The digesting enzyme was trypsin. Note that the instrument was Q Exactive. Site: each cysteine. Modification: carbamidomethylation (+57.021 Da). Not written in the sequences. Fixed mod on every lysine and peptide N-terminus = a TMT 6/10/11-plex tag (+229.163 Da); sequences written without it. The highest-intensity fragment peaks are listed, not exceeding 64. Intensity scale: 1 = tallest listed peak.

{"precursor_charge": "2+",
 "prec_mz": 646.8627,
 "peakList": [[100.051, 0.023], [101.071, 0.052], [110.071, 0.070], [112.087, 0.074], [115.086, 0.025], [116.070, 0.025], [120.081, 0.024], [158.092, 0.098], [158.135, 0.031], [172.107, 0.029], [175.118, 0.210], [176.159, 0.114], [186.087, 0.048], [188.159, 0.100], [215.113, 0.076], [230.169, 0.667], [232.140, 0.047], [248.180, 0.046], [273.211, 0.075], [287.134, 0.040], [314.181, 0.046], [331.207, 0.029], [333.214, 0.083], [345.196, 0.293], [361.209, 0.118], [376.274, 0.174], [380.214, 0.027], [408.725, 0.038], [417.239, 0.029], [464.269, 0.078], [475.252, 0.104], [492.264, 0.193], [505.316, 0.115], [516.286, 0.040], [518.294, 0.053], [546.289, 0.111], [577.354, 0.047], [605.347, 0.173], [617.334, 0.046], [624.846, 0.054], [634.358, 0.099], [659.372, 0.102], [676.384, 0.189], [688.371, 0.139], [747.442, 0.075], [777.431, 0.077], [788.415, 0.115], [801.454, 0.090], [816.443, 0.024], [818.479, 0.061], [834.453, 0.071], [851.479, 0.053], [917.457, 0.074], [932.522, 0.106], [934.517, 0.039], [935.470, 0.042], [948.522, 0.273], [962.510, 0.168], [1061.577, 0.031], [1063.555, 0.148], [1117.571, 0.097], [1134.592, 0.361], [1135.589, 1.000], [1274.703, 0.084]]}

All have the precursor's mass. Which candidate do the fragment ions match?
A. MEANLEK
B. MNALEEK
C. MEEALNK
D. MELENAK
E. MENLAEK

Choice B (MNALEEK).

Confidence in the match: 0.90
Ion assignments: [(230.169, "cleaved tag"), (376.274, "y1"), (361.209, "b1"), (505.316, "y2"), (788.415, "b5"), (546.289, "b3"), (932.522, "y6"), (475.252, "b2"), (659.372, "b4"), (634.358, "y3"), (801.454, "y5-NH3"), (333.214, "a1"), (747.442, "y4"), (917.457, "b6"), (818.479, "y5"), (518.294, "a3"), (617.334, "y3-NH3")]